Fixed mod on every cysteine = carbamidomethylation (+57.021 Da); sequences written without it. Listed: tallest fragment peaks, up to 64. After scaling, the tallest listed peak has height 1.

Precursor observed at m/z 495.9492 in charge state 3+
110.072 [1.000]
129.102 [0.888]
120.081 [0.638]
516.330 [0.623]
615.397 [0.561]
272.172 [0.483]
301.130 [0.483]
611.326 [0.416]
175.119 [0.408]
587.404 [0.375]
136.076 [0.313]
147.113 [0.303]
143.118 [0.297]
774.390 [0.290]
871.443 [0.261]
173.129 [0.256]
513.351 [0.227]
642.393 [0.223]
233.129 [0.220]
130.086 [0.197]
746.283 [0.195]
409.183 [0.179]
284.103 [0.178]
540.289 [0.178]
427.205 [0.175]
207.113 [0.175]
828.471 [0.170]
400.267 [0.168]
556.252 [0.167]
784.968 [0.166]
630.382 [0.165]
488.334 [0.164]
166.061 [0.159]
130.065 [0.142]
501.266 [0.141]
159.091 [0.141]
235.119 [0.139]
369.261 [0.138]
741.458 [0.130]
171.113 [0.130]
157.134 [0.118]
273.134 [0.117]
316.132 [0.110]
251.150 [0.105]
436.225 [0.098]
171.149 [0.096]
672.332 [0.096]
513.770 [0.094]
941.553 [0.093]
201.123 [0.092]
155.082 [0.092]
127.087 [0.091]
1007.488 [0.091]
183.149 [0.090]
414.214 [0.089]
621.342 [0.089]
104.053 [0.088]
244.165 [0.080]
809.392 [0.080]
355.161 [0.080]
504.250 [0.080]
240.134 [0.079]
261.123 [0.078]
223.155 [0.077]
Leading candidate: RVLFVPYALHDR - firm
Share of listed intensity explained: 41%; Backbone bonds with an ion: 8 of 11; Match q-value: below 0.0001; Protein match: Alpha-aspartyl dipeptidase (si:dkey-69o16.5, A0A8C4EN86); Protein positions: 38-49; Neutral mass: 1484.826 Da
Marked peaks: 175.12 (y1), 427.21 (y3), 540.29 (y4), 611.33 (y5), 774.39 (y6), 871.44 (y7), 436.23 (y7 2+), 369.26 (b3), 516.33 (b4), 615.40 (b5), 120.08 (b2-NH3 2+), 488.33 (a4), 587.40 (a5), 110.07 (H immonium), 136.08 (Y immonium)

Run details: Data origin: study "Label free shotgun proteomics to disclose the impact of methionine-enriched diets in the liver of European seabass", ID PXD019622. Derived from Dicentrarchus labrax. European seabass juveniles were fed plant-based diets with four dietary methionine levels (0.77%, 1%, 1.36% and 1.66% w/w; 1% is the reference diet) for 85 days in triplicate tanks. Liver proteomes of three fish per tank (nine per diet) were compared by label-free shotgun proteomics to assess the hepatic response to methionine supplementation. Experimental condition: material: liver; time: 85 days of feeding. Cleaved with trypsin. Recorded on Q Exactive.